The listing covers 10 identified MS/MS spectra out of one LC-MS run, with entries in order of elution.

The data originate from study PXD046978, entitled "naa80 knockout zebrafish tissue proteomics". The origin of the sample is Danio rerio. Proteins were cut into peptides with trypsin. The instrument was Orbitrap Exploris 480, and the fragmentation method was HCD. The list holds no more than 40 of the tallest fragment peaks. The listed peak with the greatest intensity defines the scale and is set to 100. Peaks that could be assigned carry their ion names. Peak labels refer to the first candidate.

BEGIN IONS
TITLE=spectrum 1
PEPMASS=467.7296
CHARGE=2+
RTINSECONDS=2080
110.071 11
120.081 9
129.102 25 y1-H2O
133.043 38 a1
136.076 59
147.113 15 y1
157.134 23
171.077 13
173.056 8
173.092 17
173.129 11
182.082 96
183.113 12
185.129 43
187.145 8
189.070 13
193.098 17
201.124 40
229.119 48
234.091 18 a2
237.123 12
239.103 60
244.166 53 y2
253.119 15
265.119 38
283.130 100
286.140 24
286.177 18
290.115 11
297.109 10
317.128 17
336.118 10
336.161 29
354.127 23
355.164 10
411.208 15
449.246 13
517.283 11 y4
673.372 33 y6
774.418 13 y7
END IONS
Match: C(+57.02)TGVC(+57.02)IPK
Reliability: confident
Could also be: nothing close
Theoretical neutral mass: 933.4412 Da
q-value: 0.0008
Stretches of unproven order: G3-V4, C5-I6

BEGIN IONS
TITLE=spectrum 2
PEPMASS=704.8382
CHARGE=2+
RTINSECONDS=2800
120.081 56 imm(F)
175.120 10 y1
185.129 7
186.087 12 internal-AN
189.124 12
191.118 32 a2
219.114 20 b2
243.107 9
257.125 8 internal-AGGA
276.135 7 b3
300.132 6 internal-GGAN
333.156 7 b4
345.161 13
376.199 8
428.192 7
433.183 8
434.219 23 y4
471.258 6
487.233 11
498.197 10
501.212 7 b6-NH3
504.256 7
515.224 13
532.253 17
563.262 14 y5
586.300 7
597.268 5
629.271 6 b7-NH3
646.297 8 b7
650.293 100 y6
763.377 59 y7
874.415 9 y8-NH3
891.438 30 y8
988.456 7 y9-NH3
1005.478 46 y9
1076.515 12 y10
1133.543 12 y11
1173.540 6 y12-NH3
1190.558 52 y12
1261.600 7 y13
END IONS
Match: FAGGANQISEGMAR
Reliability: confident
Could also be: nothing close
Theoretical neutral mass: 1407.6565 Da
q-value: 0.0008
Stretches of unproven order: G11-A13

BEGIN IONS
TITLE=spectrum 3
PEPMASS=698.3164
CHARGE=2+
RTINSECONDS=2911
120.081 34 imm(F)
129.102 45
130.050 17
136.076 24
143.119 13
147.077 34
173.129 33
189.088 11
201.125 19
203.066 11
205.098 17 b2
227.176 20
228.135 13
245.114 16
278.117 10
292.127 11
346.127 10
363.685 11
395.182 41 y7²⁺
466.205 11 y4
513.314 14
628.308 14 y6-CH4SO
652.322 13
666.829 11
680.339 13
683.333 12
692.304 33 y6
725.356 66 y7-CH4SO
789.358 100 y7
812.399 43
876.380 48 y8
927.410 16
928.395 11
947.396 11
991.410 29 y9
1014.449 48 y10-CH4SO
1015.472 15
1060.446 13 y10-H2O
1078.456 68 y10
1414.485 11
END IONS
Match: FGISDSPPESM(+15.99)GR
Reliability: confident
Could also be: nothing close
Theoretical neutral mass: 1394.6136 Da
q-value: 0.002
Stretches of unproven order: F1-G2, P8-E9, S10-R13

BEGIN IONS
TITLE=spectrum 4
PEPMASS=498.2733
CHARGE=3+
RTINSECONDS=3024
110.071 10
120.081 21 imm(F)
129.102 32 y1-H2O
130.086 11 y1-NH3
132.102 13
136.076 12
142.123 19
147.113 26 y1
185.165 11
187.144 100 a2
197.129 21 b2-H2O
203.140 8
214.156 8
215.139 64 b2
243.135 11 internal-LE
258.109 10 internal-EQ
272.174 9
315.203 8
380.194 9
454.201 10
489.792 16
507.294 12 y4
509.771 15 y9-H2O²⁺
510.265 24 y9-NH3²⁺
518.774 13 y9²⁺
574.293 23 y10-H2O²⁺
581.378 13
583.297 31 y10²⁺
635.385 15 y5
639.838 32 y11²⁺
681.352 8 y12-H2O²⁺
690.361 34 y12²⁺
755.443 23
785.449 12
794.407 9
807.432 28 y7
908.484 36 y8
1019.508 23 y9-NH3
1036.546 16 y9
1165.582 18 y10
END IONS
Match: ITLEQTGDKFNVK
Reliability: confident
Could also be: nothing close
Theoretical neutral mass: 1491.7933 Da
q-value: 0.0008
Stretches of unproven order: G7-D8, F10-V12

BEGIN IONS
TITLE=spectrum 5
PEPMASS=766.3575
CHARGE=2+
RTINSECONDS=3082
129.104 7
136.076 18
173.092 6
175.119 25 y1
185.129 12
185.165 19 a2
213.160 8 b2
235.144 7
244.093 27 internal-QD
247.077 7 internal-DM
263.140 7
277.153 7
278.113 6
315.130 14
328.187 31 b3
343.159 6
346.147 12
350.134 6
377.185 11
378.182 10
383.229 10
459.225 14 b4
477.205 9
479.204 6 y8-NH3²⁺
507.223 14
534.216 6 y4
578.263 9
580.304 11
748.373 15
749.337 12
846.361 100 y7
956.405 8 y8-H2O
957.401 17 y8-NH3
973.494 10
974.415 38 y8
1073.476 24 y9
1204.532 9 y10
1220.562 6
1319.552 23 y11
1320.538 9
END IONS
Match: LVDMVQPSQDEDR
Reliability: confident
Could also be: nothing close
Theoretical neutral mass: 1530.6984 Da
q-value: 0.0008
Stretches of unproven order: L1-V2, P7-Q9, D10-D12

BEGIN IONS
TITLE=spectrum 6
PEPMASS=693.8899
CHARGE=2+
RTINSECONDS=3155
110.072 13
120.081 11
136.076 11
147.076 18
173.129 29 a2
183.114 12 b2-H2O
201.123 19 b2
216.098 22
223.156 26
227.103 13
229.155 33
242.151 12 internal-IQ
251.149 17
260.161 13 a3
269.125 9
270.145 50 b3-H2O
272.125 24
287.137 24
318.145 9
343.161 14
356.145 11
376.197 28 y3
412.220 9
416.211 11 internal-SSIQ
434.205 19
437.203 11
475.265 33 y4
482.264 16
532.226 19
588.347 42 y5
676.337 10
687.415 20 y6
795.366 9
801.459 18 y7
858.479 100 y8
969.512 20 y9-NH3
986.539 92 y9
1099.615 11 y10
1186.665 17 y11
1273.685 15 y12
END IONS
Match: ISSIQGNVIVSNR
Reliability: confident
Could also be: nothing close
Theoretical neutral mass: 1385.7627 Da
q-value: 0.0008
Stretches of unproven order: S11-R13

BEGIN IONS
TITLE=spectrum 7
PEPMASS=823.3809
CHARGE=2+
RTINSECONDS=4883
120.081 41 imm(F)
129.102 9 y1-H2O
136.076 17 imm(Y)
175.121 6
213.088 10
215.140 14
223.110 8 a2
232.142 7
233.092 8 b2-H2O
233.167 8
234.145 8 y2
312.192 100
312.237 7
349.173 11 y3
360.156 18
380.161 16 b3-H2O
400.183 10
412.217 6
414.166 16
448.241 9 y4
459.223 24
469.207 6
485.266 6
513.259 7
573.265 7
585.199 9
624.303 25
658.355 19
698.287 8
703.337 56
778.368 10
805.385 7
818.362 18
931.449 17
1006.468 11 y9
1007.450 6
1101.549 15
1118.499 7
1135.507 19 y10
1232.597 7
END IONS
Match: YSFIENNGC(+57.02)LVDSK
Reliability: probable
Could also be: nothing close
Theoretical neutral mass: 1644.7454 Da
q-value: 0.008
Stretches of unproven order: Y1-I4, N6-L10, S13-K14

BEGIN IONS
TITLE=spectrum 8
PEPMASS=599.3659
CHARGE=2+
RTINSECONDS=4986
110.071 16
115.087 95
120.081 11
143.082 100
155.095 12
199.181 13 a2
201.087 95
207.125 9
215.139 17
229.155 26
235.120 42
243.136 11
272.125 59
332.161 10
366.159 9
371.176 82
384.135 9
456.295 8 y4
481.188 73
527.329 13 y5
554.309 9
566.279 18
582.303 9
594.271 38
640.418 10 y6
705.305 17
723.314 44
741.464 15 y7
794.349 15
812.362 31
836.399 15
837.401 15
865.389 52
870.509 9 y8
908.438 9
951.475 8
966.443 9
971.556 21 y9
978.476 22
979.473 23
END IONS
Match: LLTETIAPAIR
Reliability: probable
Could also be: nothing close
Theoretical neutral mass: 1196.7129 Da
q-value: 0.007
Stretches of unproven order: P8-R11

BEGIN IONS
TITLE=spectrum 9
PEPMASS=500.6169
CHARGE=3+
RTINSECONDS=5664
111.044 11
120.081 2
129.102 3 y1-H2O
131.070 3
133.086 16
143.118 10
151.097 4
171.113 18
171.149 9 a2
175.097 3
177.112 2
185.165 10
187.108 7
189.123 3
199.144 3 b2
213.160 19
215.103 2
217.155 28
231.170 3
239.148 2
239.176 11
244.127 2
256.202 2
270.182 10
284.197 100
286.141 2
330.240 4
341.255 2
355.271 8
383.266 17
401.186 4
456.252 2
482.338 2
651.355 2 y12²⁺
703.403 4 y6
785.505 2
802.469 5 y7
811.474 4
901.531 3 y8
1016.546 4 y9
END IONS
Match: VVDGLDVVDAIEKK
Reliability: probable
Could also be: nothing close
Theoretical neutral mass: 1498.8243 Da
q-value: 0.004
Stretches of unproven order: D3-L5, D9-K14

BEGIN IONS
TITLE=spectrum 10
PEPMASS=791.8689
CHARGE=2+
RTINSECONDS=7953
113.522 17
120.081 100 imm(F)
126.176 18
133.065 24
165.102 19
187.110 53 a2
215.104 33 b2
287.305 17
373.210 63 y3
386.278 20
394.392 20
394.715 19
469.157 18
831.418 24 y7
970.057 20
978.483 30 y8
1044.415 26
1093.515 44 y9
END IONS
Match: DVFQDFSELEPEK
Reliability: probable
Could also be: nothing close
Theoretical neutral mass: 1581.7199 Da
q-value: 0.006
Stretches of unproven order: D1-V2, F3-Q4, S7-E10, P11-K13